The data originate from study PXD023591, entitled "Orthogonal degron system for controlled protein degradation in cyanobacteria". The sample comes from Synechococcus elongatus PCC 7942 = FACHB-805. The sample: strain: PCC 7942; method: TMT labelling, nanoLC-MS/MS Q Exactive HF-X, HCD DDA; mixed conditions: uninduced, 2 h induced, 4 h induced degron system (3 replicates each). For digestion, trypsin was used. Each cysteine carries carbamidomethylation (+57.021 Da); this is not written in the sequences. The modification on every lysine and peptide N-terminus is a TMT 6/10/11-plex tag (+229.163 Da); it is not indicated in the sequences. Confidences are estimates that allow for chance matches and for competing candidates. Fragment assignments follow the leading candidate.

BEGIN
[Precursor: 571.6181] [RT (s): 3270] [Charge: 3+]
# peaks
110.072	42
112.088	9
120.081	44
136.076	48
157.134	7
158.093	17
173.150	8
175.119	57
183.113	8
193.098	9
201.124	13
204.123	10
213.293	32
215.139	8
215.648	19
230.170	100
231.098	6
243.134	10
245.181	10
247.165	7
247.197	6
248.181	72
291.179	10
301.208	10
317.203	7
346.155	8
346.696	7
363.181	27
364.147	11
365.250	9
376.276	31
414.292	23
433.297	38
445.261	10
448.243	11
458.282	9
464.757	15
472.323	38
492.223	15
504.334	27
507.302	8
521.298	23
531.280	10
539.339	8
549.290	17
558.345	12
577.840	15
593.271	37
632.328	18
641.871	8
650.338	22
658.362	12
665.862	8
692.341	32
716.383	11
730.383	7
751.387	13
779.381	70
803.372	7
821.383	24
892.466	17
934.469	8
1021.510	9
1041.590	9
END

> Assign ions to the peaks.
175.12 (y1), 363.18 (y3), 492.22 (y4), 593.27 (y5), 692.34 (y6), 821.38 (y7), 934.47 (y8), 317.20 (b1), 448.24 (b2), 549.29 (b3), 650.34 (b4), 779.38 (b5), 892.47 (b6), 1021.51 (b7), 158.09 (y1-NH3), 346.16 (y3-NH3), 803.37 (y7-H2O), 531.28 (b3-H2O), 632.33 (b4-H2O), 521.30 (a3), 751.39 (a5), 112.09 (imm(R-NH3)), 230.17 (cleaved tag)

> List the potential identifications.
{"SMTTELEVTEGMR": 0.99}

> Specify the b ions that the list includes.
b1, b2, b3, b4, b5, b6 and b7.